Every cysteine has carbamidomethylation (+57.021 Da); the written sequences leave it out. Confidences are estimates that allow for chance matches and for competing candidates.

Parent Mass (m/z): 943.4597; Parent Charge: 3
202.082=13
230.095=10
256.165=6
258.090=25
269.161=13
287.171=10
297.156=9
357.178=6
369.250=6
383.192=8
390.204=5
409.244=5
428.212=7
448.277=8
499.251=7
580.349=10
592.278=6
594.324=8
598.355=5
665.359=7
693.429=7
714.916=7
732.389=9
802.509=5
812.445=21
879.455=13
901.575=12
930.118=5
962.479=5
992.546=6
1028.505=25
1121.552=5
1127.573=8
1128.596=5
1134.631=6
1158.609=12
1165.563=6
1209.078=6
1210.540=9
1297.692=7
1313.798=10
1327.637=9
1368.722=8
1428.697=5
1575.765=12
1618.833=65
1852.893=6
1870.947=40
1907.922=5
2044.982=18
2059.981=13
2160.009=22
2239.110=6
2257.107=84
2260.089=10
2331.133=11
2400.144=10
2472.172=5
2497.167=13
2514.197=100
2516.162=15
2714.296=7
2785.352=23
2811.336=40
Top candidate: GGSLPCPVDANGKFTAEVTDFAGQYVK (99%)
Molecular formula: C125H190N32O41S | Theoretical neutral mass: 2827.3487 Da | Mass error: +3.0 ppm | Cleavages seen: 13 of 26 | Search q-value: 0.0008 | Source protein: Isoleucine--tRNA ligase, cytoplasmic (NEMVEDRAFT_v1g168885, A7SCA3) | Residues: 333-359 | Precursor neutral mass: 2827.357 Da
Interpreted peaks:
y3: 409.24
y5: 594.32
y6: 665.36
y9: 1028.51
y10: 1127.57
y12: 1327.64
y13: 1428.70
y14: 1575.77
y21: 2257.11
y22 2+: 1209.08
y23: 2514.20
y25: 2714.30
b3: 202.08
y21-H2O: 2239.11
y23-NH3: 2497.17
b4-H2O: 297.16
int PC-CO: 230.10
int PC: 258.09
int PVDA: 383.19

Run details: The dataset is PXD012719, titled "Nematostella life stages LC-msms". The sample material stems from Nematostella vectensis. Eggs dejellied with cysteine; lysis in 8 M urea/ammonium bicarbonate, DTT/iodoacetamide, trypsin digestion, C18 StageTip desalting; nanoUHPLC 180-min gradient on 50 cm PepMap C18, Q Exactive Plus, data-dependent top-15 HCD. Proteins were proteolysed with trypsin. Fragments with a clear isotope pattern were recalculated as singly charged ions.